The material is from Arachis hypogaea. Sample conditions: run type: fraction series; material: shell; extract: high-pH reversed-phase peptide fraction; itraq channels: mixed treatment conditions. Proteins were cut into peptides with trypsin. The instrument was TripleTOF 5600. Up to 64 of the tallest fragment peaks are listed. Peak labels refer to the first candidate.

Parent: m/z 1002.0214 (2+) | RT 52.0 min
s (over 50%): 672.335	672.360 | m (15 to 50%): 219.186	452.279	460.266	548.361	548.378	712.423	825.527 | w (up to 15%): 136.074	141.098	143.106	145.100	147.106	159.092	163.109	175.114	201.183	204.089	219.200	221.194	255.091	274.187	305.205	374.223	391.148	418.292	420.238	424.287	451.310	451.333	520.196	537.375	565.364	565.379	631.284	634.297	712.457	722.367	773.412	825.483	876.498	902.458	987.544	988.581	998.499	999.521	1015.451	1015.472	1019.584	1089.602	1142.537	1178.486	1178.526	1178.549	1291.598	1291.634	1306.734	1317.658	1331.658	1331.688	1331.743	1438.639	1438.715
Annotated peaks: 274.187 y2 +VR, 460.266 y3 +W, 672.335 y5 +PD, 1015.451 y9, 1178.526 y10 +Y, 1291.598 y11 +L, 452.279 b1 +[+304.2054]-F, 565.364 b2 +I, 712.423 b3 +F, 825.527 b4 +L, 988.581 b5 +Y, 1331.688 b9, 424.287 a1, 537.375 a2, 136.074 immonium Y, 159.092 immonium W
First choice: [+304.2054]-FIFLYGGNDPDWVR
Reliability: near certain
Could also be: -
Mods: an iTRAQ 8-plex tag on the N-terminus | Elemental formula: C89[13C]7H135N22[15N]O24 | Calculated mass: 2002.0256 Da | Precursor mass error: +1.3 ppm | Observed mass: 2002.028 Da | Stretches of unproven order: G6-D9, P10-D11, V13-R14